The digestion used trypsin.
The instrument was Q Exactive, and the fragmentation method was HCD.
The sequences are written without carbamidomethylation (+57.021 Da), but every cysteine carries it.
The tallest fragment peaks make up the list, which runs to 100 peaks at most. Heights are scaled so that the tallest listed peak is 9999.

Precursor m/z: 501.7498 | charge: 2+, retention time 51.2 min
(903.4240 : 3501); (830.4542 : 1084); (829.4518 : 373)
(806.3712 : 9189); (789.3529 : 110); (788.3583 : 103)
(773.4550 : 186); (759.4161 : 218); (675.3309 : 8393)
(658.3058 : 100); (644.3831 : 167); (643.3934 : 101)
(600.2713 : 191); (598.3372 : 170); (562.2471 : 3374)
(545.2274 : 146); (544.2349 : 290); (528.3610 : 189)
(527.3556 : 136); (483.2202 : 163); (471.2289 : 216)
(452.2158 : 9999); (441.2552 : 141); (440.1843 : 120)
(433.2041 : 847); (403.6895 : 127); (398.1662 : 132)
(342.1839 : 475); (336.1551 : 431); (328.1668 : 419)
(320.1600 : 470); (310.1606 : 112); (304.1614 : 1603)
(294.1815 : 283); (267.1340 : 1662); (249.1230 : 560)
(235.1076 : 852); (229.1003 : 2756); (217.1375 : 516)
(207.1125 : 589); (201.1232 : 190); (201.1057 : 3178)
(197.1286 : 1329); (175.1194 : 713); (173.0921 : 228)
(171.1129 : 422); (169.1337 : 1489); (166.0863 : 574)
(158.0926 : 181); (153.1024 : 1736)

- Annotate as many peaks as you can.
  158.09 y1-NH3, 169.13 a2, 175.12 y1, 197.13 b2, 201.11 internal PM-CO, 229.10 internal PM, 304.16 y2, 310.16 b3-H2O, 328.17 b3, 342.18 internal PMI, 403.69 y6++, 433.20 y3, 441.26 b4, 452.22 y7++, 471.23 internal PMIE, 544.23 y4-H2O, 562.25 y4, 600.27 internal PMIEE, 658.31 y5-NH3, 675.33 y5, 788.36 y6-H2O, 806.37 y6, 903.42 y7

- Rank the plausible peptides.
  1) VPMIEEER	99%

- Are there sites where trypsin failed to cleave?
  No missed cleavages.